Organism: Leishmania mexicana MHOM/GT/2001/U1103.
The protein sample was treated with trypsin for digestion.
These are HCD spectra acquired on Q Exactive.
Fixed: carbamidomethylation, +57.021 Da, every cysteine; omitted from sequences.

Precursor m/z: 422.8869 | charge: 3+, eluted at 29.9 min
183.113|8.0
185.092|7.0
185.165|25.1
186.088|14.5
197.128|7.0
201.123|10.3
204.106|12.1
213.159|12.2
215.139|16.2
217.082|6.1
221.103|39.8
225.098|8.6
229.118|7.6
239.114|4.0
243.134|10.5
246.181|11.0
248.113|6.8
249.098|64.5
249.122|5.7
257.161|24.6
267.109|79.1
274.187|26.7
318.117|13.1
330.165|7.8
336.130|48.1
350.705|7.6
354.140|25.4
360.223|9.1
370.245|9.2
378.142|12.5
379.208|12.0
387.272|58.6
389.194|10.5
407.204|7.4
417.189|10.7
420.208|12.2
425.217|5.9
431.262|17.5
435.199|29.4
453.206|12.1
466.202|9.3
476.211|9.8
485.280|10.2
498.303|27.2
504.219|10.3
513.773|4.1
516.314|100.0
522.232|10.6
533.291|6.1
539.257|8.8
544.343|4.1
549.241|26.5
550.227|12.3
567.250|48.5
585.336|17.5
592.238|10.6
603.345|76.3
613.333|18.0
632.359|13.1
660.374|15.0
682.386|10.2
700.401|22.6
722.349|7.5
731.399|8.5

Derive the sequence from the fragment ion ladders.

Precursor at m/z 422.8869 and 3+, hence neutral mass 1265.639 Da.

y series, read from the C-terminus, beginning at water plus a proton (19.018):
y2 274.187: +255.169 = a gap that could be R + V
y3 387.272: +113.085 = L/I
y4 516.314: +129.042 = E
y5 603.345: +87.031 = S
y6 700.401: +97.056 = P
Subtract the last y ion from the whole peptide (MH+): 566.25 = an open gap

b series, reading in from the N-terminus, initial value a proton (1.007):
b2 267.109: +266.102 = a gap that could be E + H
b3 354.140: +87.031 = S
b4 453.206: +99.066 = V
b5 567.250: +114.044 = N

Result: [gap 266.102]SVNPSEL[gap 255.169], incomplete where a mass is shown. Any L could be I.

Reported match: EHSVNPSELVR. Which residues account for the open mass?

The gap of 266.102 is EH, calculated 266.102.
The gap of 255.169 is VR, calculated 255.170.
The peptide's calculated mass is 1265.636 Da.

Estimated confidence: 0.99
Fragment matches: 274.187 y(2); 387.272 y(3); 516.314 y(4); 603.345 y(5); 700.401 y(6); 350.705 y(6)^2; 267.109 b(2); 354.140 b(3); 453.206 b(4); 567.250 b(5); 257.161 y(2)-17; 370.245 y(3)-17; 498.303 y(4)-18; 585.336 y(5)-18; 682.386 y(6)-18; 249.098 b(2)-18; 336.130 b(3)-18; 435.199 b(4)-18; 549.241 b(5)-18; 550.227 b(5)-17; 239.114 a(2); 425.217 a(4); 539.257 a(5); 185.092 int. PS; 185.165 int. LV-28; 213.159 int. LV; 215.139 int. EL-28; 217.082 int. SE; 225.098 int. HS; 243.134 int. EL; 330.165 int. SEL
Probably mixed in: LQHEVDLANVK/3 at m/z 422.57, with 246.181 y(2); 360.223 y(3); 379.208 b(3); 431.262 y(4); 544.343 y(5); 722.349 b(6)